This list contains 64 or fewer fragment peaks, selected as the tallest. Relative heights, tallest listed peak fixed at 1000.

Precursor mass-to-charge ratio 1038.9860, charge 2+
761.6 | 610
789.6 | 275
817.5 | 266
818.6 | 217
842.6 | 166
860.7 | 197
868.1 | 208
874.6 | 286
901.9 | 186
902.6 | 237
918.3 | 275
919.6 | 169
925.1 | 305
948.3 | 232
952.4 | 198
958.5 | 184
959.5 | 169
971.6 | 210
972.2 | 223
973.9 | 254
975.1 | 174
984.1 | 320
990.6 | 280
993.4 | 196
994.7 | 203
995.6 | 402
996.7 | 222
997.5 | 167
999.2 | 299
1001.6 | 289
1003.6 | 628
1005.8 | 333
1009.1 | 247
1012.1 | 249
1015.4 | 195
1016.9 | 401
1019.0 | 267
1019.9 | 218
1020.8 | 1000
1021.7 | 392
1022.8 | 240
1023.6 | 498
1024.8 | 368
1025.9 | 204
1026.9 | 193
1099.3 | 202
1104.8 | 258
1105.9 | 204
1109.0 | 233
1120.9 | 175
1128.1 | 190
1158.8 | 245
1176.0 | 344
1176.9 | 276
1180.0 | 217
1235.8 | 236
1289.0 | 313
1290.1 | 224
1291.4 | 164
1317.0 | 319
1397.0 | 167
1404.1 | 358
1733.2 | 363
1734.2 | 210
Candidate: (ac)-ADDDSKDIATEIGPFDPTK
Match probability: 99%
Next best: none
Modified residues: acetylation on the N-terminus
Molecular formula: C89H137N21O36
Calculated mass: 2075.9535 Da
Error: +1.9 ppm
Bond coverage: 8 of 18
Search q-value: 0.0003
Observed mass: 2075.957 Da
Matched peaks:
761.6 | 610 (y7+)
789.6 | 275 (b7+)
817.5 | 266 (?)
818.6 | 217 (?)
842.6 | 166 (?)
860.7 | 197 (?)
868.1 | 208 (?)
874.6 | 286 (y8+ or a8+)
901.9 | 186 (?)
902.6 | 237 (b8+)
918.3 | 275 (?)
919.6 | 169 (?)
925.1 | 305 (y17++)
948.3 | 232 (?)
952.4 | 198 (?)
958.5 | 184 (?)
959.5 | 169 (?)
971.6 | 210 (?)
972.2 | 223 (?)
973.9 | 254 (?)
975.1 | 174 (?)
984.1 | 320 (?)
990.6 | 280 (?)
993.4 | 196 (?)
994.7 | 203 (?)
995.6 | 402 (?)
996.7 | 222 (?)
997.5 | 167 (?)
999.2 | 299 (?)
1001.6 | 289 (?)
1003.6 | 628 (y9+)
1005.8 | 333 (?)
1009.1 | 247 (?)
1012.1 | 249 (?)
1015.4 | 195 (?)
1016.9 | 401 (?)
1019.0 | 267 (?)
1019.9 | 218 (?)
1020.8 | 1000 (?)
1021.7 | 392 (?)
1022.8 | 240 (?)
1023.6 | 498 (?)
1024.8 | 368 (?)
1025.9 | 204 (?)
1026.9 | 193 (?)
1099.3 | 202 (?)
1104.8 | 258 (y10+)
1105.9 | 204 (y10+ iso1)
1109.0 | 233 (?)
1120.9 | 175 (?)
1128.1 | 190 (?)
1158.8 | 245 (?)
1176.0 | 344 (y11+)
1176.9 | 276 (y11+ iso1)
1180.0 | 217 (?)
1235.8 | 236 (?)
1289.0 | 313 (y12+)
1290.1 | 224 (y12+ iso1)
1291.4 | 164 (?)
1317.0 | 319 (b12+)
1397.0 | 167 (?)
1404.1 | 358 (y13+)
1733.2 | 363 (b16+)
1734.2 | 210 (?)

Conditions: The analysed material came from Selaginella moellendorffii. Experimental condition: run type: fraction series; material: green tissue; extract: native protein extract, size exclusion chromatography; fraction: SEC fraction 06. Enzymatic digestion was performed using trypsin. Acquisition was done on Orbitrap Fusion Lumos. Fragments were measured at unit resolution, so match them within 0.5 m/z.